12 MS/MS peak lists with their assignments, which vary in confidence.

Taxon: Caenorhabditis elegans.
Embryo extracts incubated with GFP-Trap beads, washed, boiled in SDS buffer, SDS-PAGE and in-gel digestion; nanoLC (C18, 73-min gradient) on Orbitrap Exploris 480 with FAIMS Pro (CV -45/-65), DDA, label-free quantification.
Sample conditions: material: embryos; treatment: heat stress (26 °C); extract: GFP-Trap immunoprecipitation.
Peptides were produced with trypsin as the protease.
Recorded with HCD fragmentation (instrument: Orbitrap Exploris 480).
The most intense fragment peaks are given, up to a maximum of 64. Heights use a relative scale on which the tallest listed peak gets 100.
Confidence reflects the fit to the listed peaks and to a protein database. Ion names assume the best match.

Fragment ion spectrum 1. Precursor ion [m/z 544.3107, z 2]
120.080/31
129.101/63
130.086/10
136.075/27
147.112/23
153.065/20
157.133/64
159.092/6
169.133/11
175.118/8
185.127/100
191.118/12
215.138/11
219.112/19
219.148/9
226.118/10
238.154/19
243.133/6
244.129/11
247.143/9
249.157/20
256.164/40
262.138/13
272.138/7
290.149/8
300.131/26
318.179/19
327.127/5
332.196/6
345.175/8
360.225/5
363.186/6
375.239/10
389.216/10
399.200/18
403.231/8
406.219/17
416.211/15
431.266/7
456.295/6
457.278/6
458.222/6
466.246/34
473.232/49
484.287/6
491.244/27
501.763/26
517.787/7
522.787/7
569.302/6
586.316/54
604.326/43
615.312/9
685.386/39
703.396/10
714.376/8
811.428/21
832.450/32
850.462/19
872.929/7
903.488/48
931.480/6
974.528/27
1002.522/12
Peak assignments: nothing assigned
Suggested sequence: no confident match

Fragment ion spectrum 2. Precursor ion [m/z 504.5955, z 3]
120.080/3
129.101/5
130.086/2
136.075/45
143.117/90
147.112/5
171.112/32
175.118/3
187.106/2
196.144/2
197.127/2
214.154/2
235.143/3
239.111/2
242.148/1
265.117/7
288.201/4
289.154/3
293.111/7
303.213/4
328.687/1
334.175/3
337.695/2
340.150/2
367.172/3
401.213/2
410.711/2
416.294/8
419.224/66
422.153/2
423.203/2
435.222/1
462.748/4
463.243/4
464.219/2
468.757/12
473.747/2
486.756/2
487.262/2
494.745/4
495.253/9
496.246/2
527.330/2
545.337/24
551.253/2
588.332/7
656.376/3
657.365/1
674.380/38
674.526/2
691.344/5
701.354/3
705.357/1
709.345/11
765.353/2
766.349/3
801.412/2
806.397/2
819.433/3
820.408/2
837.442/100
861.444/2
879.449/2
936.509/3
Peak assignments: 147.112 y1 +K, 588.332 y6, 806.397 y8 +AM[+15.9949], 239.111 b2 +TH, 367.172 b3 +Q, 464.219 b4 +P, 289.154 b5(2+) +L, 705.357 b6 +Q, 129.101 y1-18, 130.086 y1-17
Suggested sequence: THQPLQAM[+15.9949]PSAVSK as its M+1 isotope [0.60]

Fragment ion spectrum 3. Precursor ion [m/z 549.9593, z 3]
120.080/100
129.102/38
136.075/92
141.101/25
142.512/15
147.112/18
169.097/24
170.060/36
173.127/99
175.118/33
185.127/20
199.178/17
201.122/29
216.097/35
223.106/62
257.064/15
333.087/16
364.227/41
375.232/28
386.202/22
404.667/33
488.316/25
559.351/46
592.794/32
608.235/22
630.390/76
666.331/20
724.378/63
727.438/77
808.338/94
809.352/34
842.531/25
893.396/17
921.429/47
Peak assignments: 175.118 y1 +R, 375.232 y3 +LS, 488.316 y4 +L, 559.351 y5 +A, 630.390 y6 +A, 727.438 y7 +P, 364.227 y7(2+), 724.378 y13(2+), 201.122 b2 +SI, 808.338 b7, 921.429 b8 +L, 173.127 a2, 141.101 int. PA-28, 169.097 int. PA, 185.127 int. AL
Suggested sequence: SIEQNVDLPAALLSR + a sodium ion in place of a proton (+21.982 Da) (site open) [0.90]

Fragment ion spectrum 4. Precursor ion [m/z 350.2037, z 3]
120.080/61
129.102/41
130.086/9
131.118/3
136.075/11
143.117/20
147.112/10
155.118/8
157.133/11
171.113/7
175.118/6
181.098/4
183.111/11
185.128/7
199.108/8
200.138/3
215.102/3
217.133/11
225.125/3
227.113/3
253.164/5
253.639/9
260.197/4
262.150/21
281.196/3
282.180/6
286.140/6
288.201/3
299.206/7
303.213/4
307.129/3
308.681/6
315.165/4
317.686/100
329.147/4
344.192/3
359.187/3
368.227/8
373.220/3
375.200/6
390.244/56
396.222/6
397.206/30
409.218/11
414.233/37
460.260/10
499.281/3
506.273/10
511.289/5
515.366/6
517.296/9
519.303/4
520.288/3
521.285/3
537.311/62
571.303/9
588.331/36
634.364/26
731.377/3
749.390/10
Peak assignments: 147.112 y1 +K, 303.213 y2 +R, 390.244 y3 +S, 537.311 y4 +F, 634.364 y5 +P, 317.686 y5(2+), 749.390 y6 +D, 375.200 y6(2+), 200.138 b2 +KA, 299.206 b3 +V, 414.233 b4 +D, 511.289 b5 +P, 129.102 y1-18, 130.086 y1-17, 373.220 y3-17, 519.303 y4-18, 520.288 y4-17, 308.681 y5-18(2+), 731.377 y6-18, 183.111 b2-17, 281.196 b3-18, 282.180 b3-17, 396.222 b4-18, 397.206 b4-17, 199.108 b4-17(2+), 344.192 precursor-17(3+), 143.117 int. AV-28, 171.113 int. AV, 215.102 int. VD, 286.140 int. AVD, 120.080 F immonium
Suggested sequence: KAVDPFSRK as its M+1 isotope [0.99]

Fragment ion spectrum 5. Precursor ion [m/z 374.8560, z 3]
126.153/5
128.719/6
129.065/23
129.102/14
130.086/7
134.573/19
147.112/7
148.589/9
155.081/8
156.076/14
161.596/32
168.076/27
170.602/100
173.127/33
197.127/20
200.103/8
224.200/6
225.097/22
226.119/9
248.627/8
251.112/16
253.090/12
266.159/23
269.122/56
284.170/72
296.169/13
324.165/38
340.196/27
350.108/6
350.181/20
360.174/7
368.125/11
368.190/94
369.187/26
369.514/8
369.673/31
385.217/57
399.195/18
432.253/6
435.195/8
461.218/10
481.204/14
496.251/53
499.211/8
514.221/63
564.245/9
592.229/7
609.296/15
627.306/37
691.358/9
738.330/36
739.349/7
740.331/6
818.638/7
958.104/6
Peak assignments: 147.112 y1 +K, 284.170 y2 +H, 399.195 y3 +D, 200.103 y3(2+), 514.221 y4 +D, 627.306 y5 +L, 269.122 b3 +QGT[-18.0106], 368.190 b4 +V, 496.251 b5 +Q, 129.102 y1-18, 130.086 y1-17, 266.159 y2-18, 609.296 y5-18, 738.330 y6-17, 369.673 y6-17(2+), 168.076 b2-18, 251.112 b3-18, 350.181 b4-18, 340.196 a4, 225.097 int. DH-28, 253.090 int. DH, 481.204 int. LDDH
Suggested sequence: QGT[-18.0106]VQLDDHK [0.85]

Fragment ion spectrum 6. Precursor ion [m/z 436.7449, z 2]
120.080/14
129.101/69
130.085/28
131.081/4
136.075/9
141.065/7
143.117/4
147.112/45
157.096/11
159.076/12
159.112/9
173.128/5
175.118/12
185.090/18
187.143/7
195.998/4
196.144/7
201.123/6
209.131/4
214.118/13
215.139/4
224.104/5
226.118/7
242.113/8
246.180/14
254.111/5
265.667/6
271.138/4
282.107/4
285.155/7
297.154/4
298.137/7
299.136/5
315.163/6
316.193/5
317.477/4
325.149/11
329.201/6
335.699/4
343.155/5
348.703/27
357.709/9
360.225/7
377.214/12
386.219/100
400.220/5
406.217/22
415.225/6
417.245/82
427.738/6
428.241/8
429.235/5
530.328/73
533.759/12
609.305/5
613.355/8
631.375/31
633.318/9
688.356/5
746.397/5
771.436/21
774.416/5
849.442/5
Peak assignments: 147.112 y1 +K, 246.180 y2 +V, 360.225 y3 +N, 417.245 y4 +G, 530.328 y5 +I, 265.667 y5(2+), 631.375 y6 +T, 316.193 y6(2+), 357.709 y7(2+) +T[-18.0106], 771.436 y8 +G, 386.219 y8(2+), 159.076 b2 +TG, 242.113 b3 +T[-18.0106], 129.101 y1-18, 130.085 y1-17, 400.220 y4-17, 348.703 y7-18(2+), 377.214 y8-18(2+), 141.065 b2-18, 224.104 b3-18, 325.149 b4-18, 131.081 a2, 214.118 a3, 427.738 precursor-18(2+), 157.096 int. T[-18.0106]T-28, 185.090 int. T[-18.0106]T, 187.143 int. TI-28, 215.139 int. TI, 271.138 int. GNV, 285.155 int. IGN
Suggested sequence: TGT[-18.0106]TIGNVK [0.90]

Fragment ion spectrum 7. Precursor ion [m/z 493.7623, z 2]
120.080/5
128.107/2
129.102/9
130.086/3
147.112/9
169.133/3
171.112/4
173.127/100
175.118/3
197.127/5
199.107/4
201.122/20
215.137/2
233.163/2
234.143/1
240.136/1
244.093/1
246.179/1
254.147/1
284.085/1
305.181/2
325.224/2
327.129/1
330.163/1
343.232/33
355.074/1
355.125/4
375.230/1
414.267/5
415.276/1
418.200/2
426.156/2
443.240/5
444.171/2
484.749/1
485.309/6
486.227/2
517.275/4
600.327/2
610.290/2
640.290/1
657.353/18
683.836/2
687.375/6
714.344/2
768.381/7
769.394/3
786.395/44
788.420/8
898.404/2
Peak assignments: 147.112 y1 +K, 246.179 y2 +V, 343.232 y3 +P, 414.267 y4 +A, 485.309 y5 +A, 600.327 y6 +D, 657.353 y7 +G, 786.395 y8 +E, 201.122 b2 +SI, 330.163 b3 +E, 129.102 y1-18, 130.086 y1-17, 325.224 y3-18, 768.381 y8-18, 173.127 a2, 484.749 precursor-18(2+), 169.133 int. PV-28, 197.127 int. PV, 244.093 int. GDA
Suggested sequence: SIEGDAAPVK [0.99]

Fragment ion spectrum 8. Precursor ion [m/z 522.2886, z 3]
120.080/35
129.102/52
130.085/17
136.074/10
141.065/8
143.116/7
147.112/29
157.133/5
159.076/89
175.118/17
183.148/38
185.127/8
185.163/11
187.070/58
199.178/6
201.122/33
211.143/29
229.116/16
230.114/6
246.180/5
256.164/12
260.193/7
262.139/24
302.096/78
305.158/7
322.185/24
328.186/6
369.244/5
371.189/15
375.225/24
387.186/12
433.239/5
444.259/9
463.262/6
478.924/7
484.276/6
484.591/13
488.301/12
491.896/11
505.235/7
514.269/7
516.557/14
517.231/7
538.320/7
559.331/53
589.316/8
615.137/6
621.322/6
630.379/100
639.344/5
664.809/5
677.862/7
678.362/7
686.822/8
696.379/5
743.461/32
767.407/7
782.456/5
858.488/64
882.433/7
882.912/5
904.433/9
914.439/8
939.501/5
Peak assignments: 147.112 y1 +K, 260.193 y2 +I, 559.331 y4 +PW[+15.9949], 696.379 y5 +H, 767.407 y6 +A, 914.439 y7 +M[+15.9949], 514.269 y8(2+) +I, 621.322 y10(2+) +VD, 677.862 y11(2+) +L, 484.591 y12(3+) +P, 211.143 b2 +LP, 538.320 b5 +LVD, 129.102 y1-18, 130.085 y1-17, 444.259 y3-18, 589.316 y10-64(2+), 183.148 a2, 678.362 y11(2+) M+1
Suggested sequence: LPLVDIM[+15.9949]AHPW[+15.9949]IK [0.60]; alternatively LPLVDIM[+15.9949]AHP[+15.9949]WIK [0.15]
The site of the modification is ambiguous.

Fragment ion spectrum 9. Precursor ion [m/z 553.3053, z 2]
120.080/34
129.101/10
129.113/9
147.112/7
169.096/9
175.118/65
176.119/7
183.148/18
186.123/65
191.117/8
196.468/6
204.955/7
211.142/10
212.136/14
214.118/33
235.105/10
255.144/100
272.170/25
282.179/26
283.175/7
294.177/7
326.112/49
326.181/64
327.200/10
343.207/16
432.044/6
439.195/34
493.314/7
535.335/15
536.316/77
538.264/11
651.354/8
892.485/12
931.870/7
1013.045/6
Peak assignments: 175.118 y1 +R, 326.112 y2 +C[+47.9847], 439.195 y3 +I, 538.264 y4 +V, 651.354 y5 +L, 326.181 y5(2+), 892.485 y7 +LQ, 214.118 b2 +NV, 327.200 b3 +L, 186.123 a2, 129.113 R immonium, 176.119 y1 M+1
Suggested sequence: NVLQLVIC[+47.9847]R [0.90]

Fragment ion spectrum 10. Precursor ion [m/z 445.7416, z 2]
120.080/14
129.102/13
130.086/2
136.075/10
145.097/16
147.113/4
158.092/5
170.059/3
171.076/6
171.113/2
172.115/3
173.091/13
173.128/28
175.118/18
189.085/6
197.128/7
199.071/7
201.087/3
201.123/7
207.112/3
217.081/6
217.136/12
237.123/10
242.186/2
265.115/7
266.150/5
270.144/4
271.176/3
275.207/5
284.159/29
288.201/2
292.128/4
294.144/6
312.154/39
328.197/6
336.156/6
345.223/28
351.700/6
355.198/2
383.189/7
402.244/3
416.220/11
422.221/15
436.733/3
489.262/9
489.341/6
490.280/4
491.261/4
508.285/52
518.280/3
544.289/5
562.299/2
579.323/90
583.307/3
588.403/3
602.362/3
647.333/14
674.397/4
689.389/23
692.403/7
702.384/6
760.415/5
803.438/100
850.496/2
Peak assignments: 175.118 y1 +R, 288.201 y2 +L, 345.223 y3 +G, 508.285 y4 +Y, 579.323 y5 +A, 692.403 y6 +I, 803.438 y7 +E[-18.0106], 199.071 b2 +SE[-18.0106], 312.154 b3 +I, 383.189 b4 +A, 158.092 y1-17, 271.176 y2-17, 328.197 y3-17, 491.261 y4-17, 562.299 y5-17, 294.144 b3-18, 171.076 a2, 284.159 a3, 355.198 a4, 436.733 precursor-18(2+), 171.113 int. GL, 292.128 int. AYG, 136.075 Y immonium
Suggested sequence: SE[-18.0106]IAYGLR [0.45]; alternatively S[-18.0106]EIAYGLR [0.40]
The site of the modification is ambiguous.

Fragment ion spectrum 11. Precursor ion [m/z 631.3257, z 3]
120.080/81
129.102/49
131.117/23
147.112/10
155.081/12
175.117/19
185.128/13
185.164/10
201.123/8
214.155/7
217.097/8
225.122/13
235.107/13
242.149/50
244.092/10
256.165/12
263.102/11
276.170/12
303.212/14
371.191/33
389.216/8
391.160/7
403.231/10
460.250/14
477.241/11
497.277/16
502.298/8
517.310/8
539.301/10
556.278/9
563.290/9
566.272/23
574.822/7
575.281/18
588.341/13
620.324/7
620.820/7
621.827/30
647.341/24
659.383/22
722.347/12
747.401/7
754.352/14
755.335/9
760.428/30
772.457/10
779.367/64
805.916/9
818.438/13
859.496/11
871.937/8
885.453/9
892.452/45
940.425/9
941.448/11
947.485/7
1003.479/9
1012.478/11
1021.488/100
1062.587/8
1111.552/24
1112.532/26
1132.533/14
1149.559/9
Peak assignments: 147.112 y1 +K, 885.453 y8, 1111.552 y10 +PE, 556.278 y10(2+), 620.324 y11(2+) +K, 871.937 y15(2+), 263.102 b2 +FD, 391.160 b3 +Q, 1149.559 b10, 575.281 b10(2+), 129.102 y1-18, 276.170 y2-18, 805.916 y14-17(2+), 1132.533 b10-17, 566.272 b10-18(2+), 235.107 a2, 389.216 int. QLF, 517.310 int. QLFK, 120.080 F immonium, 620.820 y11(2+) M+1
Suggested sequence: FDQLFKPESGPVNHFK as its M+2 isotope [0.99]

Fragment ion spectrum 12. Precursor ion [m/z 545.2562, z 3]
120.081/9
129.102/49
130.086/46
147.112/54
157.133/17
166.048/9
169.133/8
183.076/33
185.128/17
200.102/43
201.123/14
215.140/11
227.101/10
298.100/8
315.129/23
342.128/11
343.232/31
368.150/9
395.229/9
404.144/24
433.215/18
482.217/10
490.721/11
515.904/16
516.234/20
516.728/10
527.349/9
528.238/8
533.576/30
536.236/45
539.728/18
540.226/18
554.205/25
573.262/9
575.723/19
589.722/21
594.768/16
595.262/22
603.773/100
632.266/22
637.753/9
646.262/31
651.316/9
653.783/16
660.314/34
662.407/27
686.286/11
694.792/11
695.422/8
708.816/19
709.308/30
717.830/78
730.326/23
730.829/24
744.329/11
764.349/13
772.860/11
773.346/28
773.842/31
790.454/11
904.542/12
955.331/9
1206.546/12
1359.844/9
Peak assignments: 147.112 y1 +K, 343.232 y3 +PV, 527.349 y5 +AL, 490.721 y8(2+) +D[+37.9469]WN, 1206.546 y10 +PE, 603.773 y10(2+), 660.314 y11(2+) +L, 717.830 y12(2+) +D, 200.102 b2 +AQ, 315.129 b3 +D, 129.102 y1-18, 130.086 y1-17, 482.217 y8-17(2+), 594.768 y10-18(2+), 595.262 y10-17(2+), 651.316 y11-18(2+), 708.816 y12-18(2+), 709.308 y12-17(2+), 772.860 y13-18(2+), 773.346 y13-17(2+), 183.076 b2-17, 298.100 b3-17, 157.133 int. AL-28, 185.128 int. AL, 227.101 int. PE, 773.842 y13-17(2+) M+1
Suggested sequence: AQDLPEDWNALPVK, carrying a calcium ion in place of two protons (+37.947 Da) at an undetermined site [0.90]